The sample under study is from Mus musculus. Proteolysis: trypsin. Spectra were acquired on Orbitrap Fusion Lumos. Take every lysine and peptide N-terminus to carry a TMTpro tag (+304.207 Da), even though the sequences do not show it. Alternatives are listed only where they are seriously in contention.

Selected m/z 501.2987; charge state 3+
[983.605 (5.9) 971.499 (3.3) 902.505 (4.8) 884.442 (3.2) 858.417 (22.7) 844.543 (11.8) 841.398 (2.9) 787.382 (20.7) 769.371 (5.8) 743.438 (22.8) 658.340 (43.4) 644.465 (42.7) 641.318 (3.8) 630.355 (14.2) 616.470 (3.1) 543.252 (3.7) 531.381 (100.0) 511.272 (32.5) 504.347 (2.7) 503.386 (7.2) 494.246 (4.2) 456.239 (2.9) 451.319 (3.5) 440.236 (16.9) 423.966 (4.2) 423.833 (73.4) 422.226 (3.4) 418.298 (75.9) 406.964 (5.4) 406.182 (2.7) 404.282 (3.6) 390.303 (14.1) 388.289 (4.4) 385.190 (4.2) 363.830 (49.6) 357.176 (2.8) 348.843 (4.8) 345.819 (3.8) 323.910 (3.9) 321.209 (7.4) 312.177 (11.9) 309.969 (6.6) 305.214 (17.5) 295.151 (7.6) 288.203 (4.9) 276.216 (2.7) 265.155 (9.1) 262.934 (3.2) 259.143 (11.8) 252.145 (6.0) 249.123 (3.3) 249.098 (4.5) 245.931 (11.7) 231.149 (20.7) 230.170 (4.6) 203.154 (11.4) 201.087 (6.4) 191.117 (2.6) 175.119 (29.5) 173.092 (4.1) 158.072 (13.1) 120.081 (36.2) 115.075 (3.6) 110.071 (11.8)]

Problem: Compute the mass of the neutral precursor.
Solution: Mass (neutral) 1500.874 Da, computed as (m/z − 1.00728) × 3.

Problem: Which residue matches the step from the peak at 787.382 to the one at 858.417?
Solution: Difference 71.035, in line with alanine (A) (residue mass 71.037).

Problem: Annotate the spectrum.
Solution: 531.381 is b2 | 418.298 is b1 | 658.340 is y5 | 644.465 is b3 | 120.081 is F immonium | 511.272 is y4 | 175.119 is y1 | 858.417 is y7 | 787.382 is y6 | 305.214 is cleaved tag | 440.236 is y3 | 390.303 is a1 | 312.177 is y2 | 110.071 is H immonium | 844.543 is b5 | 295.151 is y2-17 | 503.386 is a2 | 201.087 is int AE | 769.371 is y6-18 | 385.190 is y6-18^2 | 494.246 is y4-17 | 173.092 is int AE-28 | 641.318 is y5-17 | 422.226 is y3-18 | 971.499 is y8 | 616.470 is a3 | 841.398 is y7-17

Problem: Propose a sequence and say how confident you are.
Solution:
#1 LLLAEFAQHR 0.99